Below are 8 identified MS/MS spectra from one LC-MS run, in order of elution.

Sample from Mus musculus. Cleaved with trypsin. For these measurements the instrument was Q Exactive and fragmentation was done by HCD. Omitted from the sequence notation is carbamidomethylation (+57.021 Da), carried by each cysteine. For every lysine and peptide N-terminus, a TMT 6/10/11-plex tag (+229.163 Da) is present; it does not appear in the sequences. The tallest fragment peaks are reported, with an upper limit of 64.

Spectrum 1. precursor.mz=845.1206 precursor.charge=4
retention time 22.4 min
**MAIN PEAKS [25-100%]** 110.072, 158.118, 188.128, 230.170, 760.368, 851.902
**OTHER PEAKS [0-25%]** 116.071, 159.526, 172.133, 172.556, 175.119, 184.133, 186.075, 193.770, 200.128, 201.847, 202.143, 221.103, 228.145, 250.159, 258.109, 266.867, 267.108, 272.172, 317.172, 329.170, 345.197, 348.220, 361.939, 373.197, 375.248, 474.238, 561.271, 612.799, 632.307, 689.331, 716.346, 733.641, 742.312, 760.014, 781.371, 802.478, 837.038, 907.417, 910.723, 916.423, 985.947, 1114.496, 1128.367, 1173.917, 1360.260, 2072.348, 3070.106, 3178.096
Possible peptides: {"EDSAGAM(ox)EDEEHEAAEGEQESATTEARPR": "probable, 90%"}
Bonds covered: 11 of 28
Measured neutral mass: 3376.453 Da
Marked peaks: 110.07 = Imm-H, 175.12 = y1, 230.17 = whole tag, 250.16 = y4²⁺, 258.11 = int(AEG), 272.17 = y2, 474.24 = b2, 561.27 = b3, 632.31 = b4, 689.33 = b5, 716.35 = y13²⁺, 760.37 = b6, 851.90 = y16²⁺, 916.42 = y17²⁺

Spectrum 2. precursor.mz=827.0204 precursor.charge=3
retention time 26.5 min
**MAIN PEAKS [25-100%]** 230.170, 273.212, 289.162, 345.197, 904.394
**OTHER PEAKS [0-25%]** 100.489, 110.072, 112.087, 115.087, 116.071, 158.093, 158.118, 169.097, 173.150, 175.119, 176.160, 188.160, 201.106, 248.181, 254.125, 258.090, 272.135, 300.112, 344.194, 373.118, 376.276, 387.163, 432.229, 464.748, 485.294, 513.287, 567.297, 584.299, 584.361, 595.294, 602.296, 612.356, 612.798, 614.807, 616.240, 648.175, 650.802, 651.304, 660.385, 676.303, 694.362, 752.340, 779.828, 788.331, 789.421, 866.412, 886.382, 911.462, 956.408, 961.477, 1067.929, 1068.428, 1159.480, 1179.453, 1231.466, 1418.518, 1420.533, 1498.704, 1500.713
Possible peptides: {"DPAVCRPCDCDPMGSQDGGR": "probable, 90%"}
Bonds covered: 9 of 19
Measured neutral mass: 2478.039 Da
Marked peaks: 112.09 = Imm-R-NH3, 158.09 = y1-NH3, 169.10 = int(PA), 175.12 = y1, 230.17 = whole tag, 258.09 = int(PC), 272.14 = y3-NH3, 289.16 = y3, 345.20 = b1, 373.12 = int(PCD), 387.16 = y4-NH3, 464.75 = b6²⁺, 485.29 = a3, 513.29 = b3, 584.30 = int(PAVCR), 584.36 = a4, 612.36 = b4, 616.24 = int(PMGSQD), 648.18 = int(PCDCD), 650.80 = b9²⁺, 651.30 = b9²⁺ M+1, 676.30 = y7, 788.33 = b11²⁺, 886.38 = y9-H2O, 904.39 = y9, 911.46 = b6-NH3, 1067.93 = y19²⁺, 1068.43 = y19²⁺ M+1, 1179.45 = y11

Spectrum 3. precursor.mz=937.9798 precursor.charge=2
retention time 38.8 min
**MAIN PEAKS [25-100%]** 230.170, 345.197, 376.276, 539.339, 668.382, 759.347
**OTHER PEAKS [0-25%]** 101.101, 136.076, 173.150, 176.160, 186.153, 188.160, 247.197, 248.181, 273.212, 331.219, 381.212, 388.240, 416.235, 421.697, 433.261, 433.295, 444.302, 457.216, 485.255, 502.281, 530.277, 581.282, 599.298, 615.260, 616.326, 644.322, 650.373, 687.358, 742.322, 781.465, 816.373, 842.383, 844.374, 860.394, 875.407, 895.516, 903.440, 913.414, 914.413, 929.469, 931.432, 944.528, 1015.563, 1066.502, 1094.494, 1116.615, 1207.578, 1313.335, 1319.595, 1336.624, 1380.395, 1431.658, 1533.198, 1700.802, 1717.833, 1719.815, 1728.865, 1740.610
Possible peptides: {"DANNDTAYIEYK": "secure, 99%"}
Bonds covered: 11 of 11
Measured neutral mass: 1873.945 Da
Marked peaks: 136.08 = Imm-Y, 230.17 = whole tag, 345.20 = b1, 376.28 = y1, 388.24 = a2, 416.24 = b2, 502.28 = a3, 530.28 = b3, 539.34 = y2, 616.33 = y8²⁺, 644.32 = b4, 650.37 = y3-H2O, 668.38 = y3, 742.32 = b5-NH3, 759.35 = b5, 781.47 = y4, 842.38 = b6-H2O, 860.39 = b6, 903.44 = a7, 913.41 = b7-H2O, 914.41 = b7-NH3, 929.47 = prec-NH3²⁺, 931.43 = b7, 944.53 = y5, 1015.56 = y6, 1066.50 = a8, 1094.49 = b8, 1116.62 = y7, 1207.58 = b9, 1319.60 = b10-NH3, 1336.62 = b10

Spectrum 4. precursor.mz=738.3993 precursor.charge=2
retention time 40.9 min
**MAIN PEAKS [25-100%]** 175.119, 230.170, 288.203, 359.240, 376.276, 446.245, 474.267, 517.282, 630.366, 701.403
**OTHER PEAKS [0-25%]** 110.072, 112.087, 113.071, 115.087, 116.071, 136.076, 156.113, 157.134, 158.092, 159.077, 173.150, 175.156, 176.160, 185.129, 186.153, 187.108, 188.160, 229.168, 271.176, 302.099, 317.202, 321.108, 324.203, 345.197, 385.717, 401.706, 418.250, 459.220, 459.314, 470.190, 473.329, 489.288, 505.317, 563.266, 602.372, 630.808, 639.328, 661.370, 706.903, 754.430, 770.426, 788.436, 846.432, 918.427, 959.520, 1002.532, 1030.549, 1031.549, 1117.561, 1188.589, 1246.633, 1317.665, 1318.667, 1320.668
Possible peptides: {"SEAIASVDDAIR": "secure, 99%"}
Bonds covered: 10 of 11
Measured neutral mass: 1474.784 Da
Marked peaks: 112.09 = Imm-R-NH3, 157.13 = int(AI-CO), 158.09 = y1-NH3, 159.08 = int(AS), 175.12 = y1, 185.13 = int(AI), 187.11 = int(SV), 230.17 = whole tag, 271.18 = y2-NH3, 288.20 = y2, 302.10 = int(DDA), 317.20 = b1, 359.24 = y3, 418.25 = a2, 446.25 = b2, 474.27 = y4, 489.29 = a3, 517.28 = b3, 602.37 = a4, 630.37 = b4, 701.40 = b5, 770.43 = b6-H2O, 788.44 = b6, 846.43 = y8, 959.52 = y9, 1002.53 = b8, 1030.55 = y10, 1031.55 = y10 M+1, 1117.56 = b9, 1188.59 = b10

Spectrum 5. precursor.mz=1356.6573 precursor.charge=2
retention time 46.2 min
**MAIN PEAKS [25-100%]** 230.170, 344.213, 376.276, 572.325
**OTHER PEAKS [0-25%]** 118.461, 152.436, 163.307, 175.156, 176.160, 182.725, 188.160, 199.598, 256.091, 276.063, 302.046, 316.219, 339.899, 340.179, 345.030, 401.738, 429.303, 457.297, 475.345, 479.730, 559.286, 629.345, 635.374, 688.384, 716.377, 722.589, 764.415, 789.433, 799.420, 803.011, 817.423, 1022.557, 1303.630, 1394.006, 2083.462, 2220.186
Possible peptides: {"NIDGSTPLCDACASGSIECVK": "secure, 99%"}
Bonds covered: 10 of 20
Measured neutral mass: 2711.300 Da
Marked peaks: 230.17 = whole tag, 276.06 = int(CD), 316.22 = a1, 344.21 = b1, 376.28 = y1, 429.30 = a2, 457.30 = b2, 475.35 = y2, 572.33 = b3, 629.35 = b4, 635.37 = y3, 688.38 = a5, 716.38 = b5, 764.42 = y4, 789.43 = a6, 799.42 = b6-H2O, 817.42 = b6

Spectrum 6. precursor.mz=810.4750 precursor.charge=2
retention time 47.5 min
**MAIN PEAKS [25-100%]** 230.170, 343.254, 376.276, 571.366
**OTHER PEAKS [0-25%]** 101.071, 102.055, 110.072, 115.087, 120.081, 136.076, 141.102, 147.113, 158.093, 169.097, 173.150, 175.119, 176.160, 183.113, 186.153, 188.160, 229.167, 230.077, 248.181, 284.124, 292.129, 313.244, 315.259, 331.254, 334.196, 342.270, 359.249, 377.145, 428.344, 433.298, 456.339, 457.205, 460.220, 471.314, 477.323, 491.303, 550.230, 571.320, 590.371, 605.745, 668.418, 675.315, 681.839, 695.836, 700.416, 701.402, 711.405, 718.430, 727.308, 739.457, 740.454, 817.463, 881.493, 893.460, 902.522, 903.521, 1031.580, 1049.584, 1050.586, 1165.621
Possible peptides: {"ILDPAYQVDK": "secure, 99%"}
Bonds covered: 9 of 9
Measured neutral mass: 1618.935 Da
Marked peaks: 101.07 = Imm-Q, 136.08 = Imm-Y, 141.10 = int(PA-CO), 169.10 = int(PA), 230.17 = whole tag, 284.12 = int(DPA), 292.13 = int(YQ), 315.26 = a1, 343.25 = b1, 359.25 = y1-NH3, 376.28 = y1, 428.34 = a2, 456.34 = b2, 460.22 = int(PAYQ), 491.30 = y2, 571.37 = b3, 590.37 = y3, 668.42 = b4, 700.42 = y4-H2O, 701.40 = y4-NH3, 718.43 = y4, 739.46 = b5, 881.49 = y5, 902.52 = b6, 1031.58 = y7-H2O, 1049.58 = y7, 1050.59 = y7 M+1

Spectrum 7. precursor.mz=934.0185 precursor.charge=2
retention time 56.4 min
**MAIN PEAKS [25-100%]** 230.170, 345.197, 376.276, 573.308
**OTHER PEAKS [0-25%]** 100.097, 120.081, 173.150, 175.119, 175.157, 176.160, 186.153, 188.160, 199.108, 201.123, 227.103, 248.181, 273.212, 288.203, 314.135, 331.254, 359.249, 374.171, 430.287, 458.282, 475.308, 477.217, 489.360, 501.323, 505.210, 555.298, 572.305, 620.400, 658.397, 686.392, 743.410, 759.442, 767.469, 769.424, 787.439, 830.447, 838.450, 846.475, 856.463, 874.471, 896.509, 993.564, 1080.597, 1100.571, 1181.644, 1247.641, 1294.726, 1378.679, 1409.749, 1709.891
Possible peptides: {"DIDITSPEFMIK": "secure, 99%"}
Bonds covered: 11 of 11
Measured neutral mass: 1866.022 Da
Marked peaks: 120.08 = Imm-F, 199.11 = int(PE-CO), 227.10 = int(PE), 230.17 = whole tag, 314.14 = int(SPE), 345.20 = b1, 359.25 = y1-NH3, 374.17 = int(PEF), 376.28 = y1, 430.29 = a2, 458.28 = b2, 489.36 = y2, 505.21 = int(PEFM), 555.30 = b3-H2O, 573.31 = b3, 620.40 = y3, 658.40 = a4, 686.39 = b4, 759.44 = a5, 767.47 = y4, 769.42 = b5-H2O, 787.44 = b5, 846.48 = a6, 856.46 = b6-H2O, 874.47 = b6, 896.51 = y5, 993.56 = y6, 1080.60 = y7, 1100.57 = b8, 1181.64 = y8, 1247.64 = b9, 1294.73 = y9, 1378.68 = b10, 1409.75 = y10

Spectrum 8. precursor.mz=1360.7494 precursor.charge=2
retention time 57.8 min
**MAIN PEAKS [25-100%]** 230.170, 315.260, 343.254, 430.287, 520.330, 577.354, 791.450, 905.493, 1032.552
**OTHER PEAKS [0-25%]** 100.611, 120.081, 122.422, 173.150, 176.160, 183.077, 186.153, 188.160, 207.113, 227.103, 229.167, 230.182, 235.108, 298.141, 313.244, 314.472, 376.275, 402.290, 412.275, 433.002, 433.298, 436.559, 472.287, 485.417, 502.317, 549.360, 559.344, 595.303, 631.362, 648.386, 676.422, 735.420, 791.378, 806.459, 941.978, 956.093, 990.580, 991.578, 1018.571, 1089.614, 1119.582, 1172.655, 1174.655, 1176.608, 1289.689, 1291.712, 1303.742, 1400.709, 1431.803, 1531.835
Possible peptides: {"ISFVDNIATLQLGSPEASQSGK": "secure, 99%"}
Bonds covered: 19 of 21
Measured neutral mass: 2719.484 Da
Marked peaks: 120.08 = Imm-F, 207.11 = int(SF-CO), 227.10 = int(PE), 230.17 = whole tag, 235.11 = int(SF), 298.14 = int(PEA), 315.26 = a1, 343.25 = b1, 376.28 = y1, 402.29 = a2, 412.28 = b2-H2O, 430.29 = b2, 433.30 = y2, 502.32 = y3-H2O, 520.33 = y3, 549.36 = a3, 559.34 = b3-H2O, 577.35 = b3, 631.36 = y4-NH3, 648.39 = y4, 676.42 = b4, 735.42 = y5, 791.45 = b5, 806.46 = y6, 905.49 = b6, 990.58 = a7, 991.58 = a7 M+1, 1018.57 = b7, 1032.55 = y8, 1089.61 = b8, 1119.58 = y9, 1172.66 = b9-H2O, 1176.61 = y10, 1289.69 = y11, 1303.74 = b10, 1400.71 = y12-NH3, 1431.80 = b11